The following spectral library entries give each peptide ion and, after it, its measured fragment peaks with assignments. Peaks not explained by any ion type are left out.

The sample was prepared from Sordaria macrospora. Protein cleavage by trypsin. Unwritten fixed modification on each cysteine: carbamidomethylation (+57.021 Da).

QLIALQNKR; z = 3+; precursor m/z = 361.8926
86.0971 (1.000) = Imm-L/I
545.3164 (0.407) = y4
408.2596 (0.295) = b4-H2O
365.2213 (0.235) = y6^2+
417.2566 (0.233) = y3
157.1335 (0.229) = int(IA-CO)
658.3992 (0.184) = y5
528.2872 (0.173) = y4-NH3
729.4357 (0.161) = y6
84.0450 (0.145) = Imm-Q-NH3
101.0712 (0.143) = a1
185.1284 (0.140) = int(IA)
175.1192 (0.138) = y1
329.7026 (0.127) = y5^2+
224.1394 (0.116) = b2-H2O
337.2232 (0.107) = b3-H2O
421.7632 (0.093) = y7^2+
214.1551 (0.064) = a2
303.2119 (0.062) = y2
338.2072 (0.051) = b3-NH3
264.6484 (0.050) = y4-NH3^2+
521.3409 (0.047) = b5-H2O
225.1229 (0.047) = b2-NH3
355.8893 (0.045) = precursor-H2O^3+
527.3016 (0.021) = y4-H2O
400.2290 (0.020) = y3-NH3
273.1625 (0.018) = y4^2+
242.1509 (0.016) = b2
409.2498 (0.013) = b4-NH3
712.4045 (0.013) = y6-NH3
298.2129 (0.013) = int(LIA)
356.7106 (0.011) = y6-NH3^2+
Assignment confidence: very high

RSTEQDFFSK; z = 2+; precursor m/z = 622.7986
717.3159 (1.000) = b6
120.0808 (0.709) = Imm-F
864.3853 (0.567) = b7
234.1444 (0.502) = y2
1011.4514 (0.406) = b8
129.1021 (0.332) = y1-H2O
147.1127 (0.301) = y1
983.4550 (0.282) = a8
1098.4816 (0.216) = b9
528.2809 (0.215) = y4
381.2132 (0.175) = y3
130.0862 (0.167) = y1-NH3
216.1337 (0.134) = y2-H2O
613.7961 (0.115) = precursor-H2O^2+
474.2285 (0.099) = b4
700.2855 (0.087) = b6-NH3
602.2875 (0.074) = b5
836.3833 (0.054) = a7
235.1076 (0.048) = int(FS)
359.1612 (0.048) = b6^2+
1070.4934 (0.033) = a9
101.1068 (0.023) = Imm-K
1088.4885 (0.020) = y9
847.3571 (0.017) = b7-NH3
1081.4514 (0.015) = b9-NH3
350.6478 (0.014) = b6-NH3^2+
Assignment confidence: very high

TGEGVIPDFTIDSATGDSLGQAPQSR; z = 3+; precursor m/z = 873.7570
743.3792 (1.000) = y7
487.2615 (0.681) = y4
558.2987 (0.502) = y5
444.2077 (0.303) = b5
943.4923 (0.256) = y9
1216.5909 (0.245) = y12
557.2920 (0.229) = b6
689.3105 (0.200) = int(PDFTID)
856.4606 (0.189) = y8
686.3573 (0.178) = y6
1115.5464 (0.170) = y11
539.2820 (0.168) = b6-H2O
426.1991 (0.167) = b5-H2O
529.2966 (0.167) = a6
416.2136 (0.162) = a5
1058.5132 (0.126) = y10
345.1411 (0.079) = b4
288.1188 (0.062) = b3
574.2898 (0.059) = int(PDFTI)
1374.6514 (0.058) = y14
470.2349 (0.053) = y4-NH3
726.3508 (0.051) = y7-NH3
461.2045 (0.051) = int(PDFT)
1287.6140 (0.051) = y13
1198.5681 (0.047) = y12-H2O
360.1546 (0.044) = int(PDF)
187.0710 (0.042) = int(GE)
274.1030 (0.038) = int(DSA)
1017.4885 (0.037) = b10
1472.6487 (0.036) = y15-NH3
262.1512 (0.035) = y2
213.0867 (0.035) = int(PD)
244.0923 (0.032) = int(GEG)
1023.4753 (0.030) = y20-NH3^2+
1098.5260 (0.026) = y11-NH3
917.4386 (0.026) = y18-NH3^2+
215.1387 (0.025) = int(TI)
1471.6782 (0.022) = y15-H2O
Assignment confidence: very high

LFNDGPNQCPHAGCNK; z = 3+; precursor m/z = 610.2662
233.1647 (1.000) = a2
783.3551 (0.821) = y7
670.2841 (0.392) = y12^2+
549.2441 (0.364) = y5
943.3865 (0.346) = y8
261.1589 (0.324) = b2
478.2095 (0.230) = y4
641.7765 (0.227) = y11^2+
129.1020 (0.219) = y1-H2O
686.2991 (0.151) = y6
1054.4058 (0.142) = y9-NH3
727.7962 (0.126) = y13^2+
230.0777 (0.105) = int(ND)
776.3013 (0.096) = b14-NH3^2+
262.1190 (0.093) = int(FN)
784.8168 (0.091) = b14^2+
212.1023 (0.090) = int(PN)
147.1127 (0.089) = y1
1185.4734 (0.060) = y10
661.7683 (0.056) = y12-NH3^2+
766.3362 (0.055) = y7-NH3
340.1613 (0.048) = int(PNQ)
536.2281 (0.046) = y9^2+
377.1447 (0.046) = int(FND)
397.1834 (0.045) = int(GPNQ)
375.2025 (0.044) = b3
926.3569 (0.044) = y8-NH3
1282.5588 (0.043) = y11
633.2568 (0.043) = y11-NH3^2+
1339.5786 (0.037) = y12
244.1303 (0.037) = y2-NH3
235.1181 (0.034) = int(PH)
287.0999 (0.031) = int(NDG)
527.7141 (0.031) = y9-NH3^2+
Assignment confidence: very high